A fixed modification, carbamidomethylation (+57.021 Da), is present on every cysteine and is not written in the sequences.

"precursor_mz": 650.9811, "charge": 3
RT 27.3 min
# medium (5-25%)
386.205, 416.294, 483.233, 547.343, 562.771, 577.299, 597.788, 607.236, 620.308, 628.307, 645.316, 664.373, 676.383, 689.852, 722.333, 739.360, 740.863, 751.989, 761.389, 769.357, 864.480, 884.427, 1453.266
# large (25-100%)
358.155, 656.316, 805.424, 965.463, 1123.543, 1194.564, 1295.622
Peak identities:
- y3 +IKR, 416.294
- y4 +M, 547.343
- y5 +E, 676.383
- y6 +E, 805.424
- y7 +C, 965.463
- y7²⁺, 483.233
- y9 +GT, 1123.543
- y10 +A, 1194.564
- y10²⁺, 597.788
- y11 +T, 1295.622
- y13²⁺ +NA, 740.863
- b3 +GHY, 358.155
- b6 +LNA, 656.316
- b7-H2O, 739.360
- p-NH3³⁺, 645.316
Match: GHYLNATAGTCEEMIKR, probability 50%; else GHYLNATAGTCEEMLKR, probability 50%
Leucine and isoleucine cannot be told apart here.
Measured neutral mass: 1949.921 Da

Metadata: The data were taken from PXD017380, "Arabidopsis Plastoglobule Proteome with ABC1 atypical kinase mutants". The sample under study is from Arabidopsis thaliana. Sample conditions: strain: Col-0; time: 2.5 weeks growth; medium: soil, 16 hour photoperiod. The proteins underwent trypsin digestion. Which instrument? Q Exactive.